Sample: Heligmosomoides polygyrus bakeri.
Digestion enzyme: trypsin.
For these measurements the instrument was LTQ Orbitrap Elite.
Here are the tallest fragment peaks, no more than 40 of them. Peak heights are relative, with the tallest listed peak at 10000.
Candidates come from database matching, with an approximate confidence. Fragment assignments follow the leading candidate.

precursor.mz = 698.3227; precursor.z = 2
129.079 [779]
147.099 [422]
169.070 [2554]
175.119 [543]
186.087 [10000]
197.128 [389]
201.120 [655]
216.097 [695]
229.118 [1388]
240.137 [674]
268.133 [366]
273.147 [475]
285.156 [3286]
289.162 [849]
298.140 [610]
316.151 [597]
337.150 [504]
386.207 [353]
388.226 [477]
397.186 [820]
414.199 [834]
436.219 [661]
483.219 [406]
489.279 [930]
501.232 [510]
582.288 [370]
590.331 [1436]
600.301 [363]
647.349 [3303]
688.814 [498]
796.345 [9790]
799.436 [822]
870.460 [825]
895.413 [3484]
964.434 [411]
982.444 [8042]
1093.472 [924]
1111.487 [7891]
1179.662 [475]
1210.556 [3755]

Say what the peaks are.
m/z 175.12: y1
m/z 186.09: b2
m/z 229.12: int(VE)
m/z 268.13: b3-NH3
m/z 285.16: b3
m/z 289.16: y2
m/z 298.14: int(VES-H2O)
m/z 316.15: int(VES)
m/z 386.21: a4
m/z 388.23: y3
m/z 414.20: b4
m/z 483.22: b5-H2O
m/z 489.28: y4
m/z 501.23: b5
m/z 582.29: b6-H2O
m/z 590.33: y5
m/z 600.30: b6
m/z 647.35: y6
m/z 796.35: y7
m/z 895.41: y8
m/z 964.43: y9-H2O
m/z 982.44: y9
m/z 1093.47: y10-H2O
m/z 1111.49: y10
m/z 1210.56: y11

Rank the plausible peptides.
GQVESVC[+45.9877]GTTVNR
Estimated confidence: high, 99%

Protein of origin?
Lysozyme-3 (lys-3, G3C8W3), residues 220 to 232.

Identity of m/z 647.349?
mz=647.349; ion=y6; description=the last 6 residues (GTTVNR), charge 1+

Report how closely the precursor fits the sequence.
The deviation from the calculated m/z of 698.3214 is +1.9 ppm.

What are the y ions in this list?
y1, y2, y3, y4, y5, y6, y7, y8, y9, y10 and y11.